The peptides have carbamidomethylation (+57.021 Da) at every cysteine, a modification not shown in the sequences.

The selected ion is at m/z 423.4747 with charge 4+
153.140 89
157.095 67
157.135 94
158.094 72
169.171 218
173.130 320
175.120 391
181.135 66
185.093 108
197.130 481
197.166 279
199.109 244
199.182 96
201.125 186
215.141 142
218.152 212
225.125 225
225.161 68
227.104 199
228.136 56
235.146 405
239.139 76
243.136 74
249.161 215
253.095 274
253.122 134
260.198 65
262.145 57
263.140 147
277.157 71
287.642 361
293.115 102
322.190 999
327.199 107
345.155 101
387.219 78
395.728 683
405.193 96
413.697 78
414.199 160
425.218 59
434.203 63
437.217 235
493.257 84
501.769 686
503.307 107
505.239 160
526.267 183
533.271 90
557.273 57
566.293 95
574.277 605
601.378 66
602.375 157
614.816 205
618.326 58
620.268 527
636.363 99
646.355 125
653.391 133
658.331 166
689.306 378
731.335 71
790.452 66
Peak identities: 175.12 [y1]; 653.39 [y5]; 327.20 [y5(2+)]; 790.45 [y6]; 395.73 [y6(2+)]; 501.77 [y8(2+)]; 566.29 [y9(2+)]; 614.82 [y10(2+)]; 658.33 [y11(2+)]; 263.14 [b2]; 158.09 [y1-NH3]; 636.36 [y5-NH3]; 387.22 [y6-NH3(2+)]; 493.26 [y8-NH3(2+)]; 235.15 [a2]
Potential peptides:
1. VYLSPEPDHPQRPR, 0.99
PTMs: none
Mass error: +6.5 ppm
Cleavages seen: 8 of 13
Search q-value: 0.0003
Order taken from the database: V1-Y2, P7-D8, P10-P13

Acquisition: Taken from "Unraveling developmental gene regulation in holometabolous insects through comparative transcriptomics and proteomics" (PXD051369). Sample organism: Bombyx mori. Experimental condition: material: whole animal; time: egg, freshly laid (white); stage: egg. Enzyme: trypsin. Peptides were fragmented with HCD and the spectra were recorded on Orbitrap Exploris 480.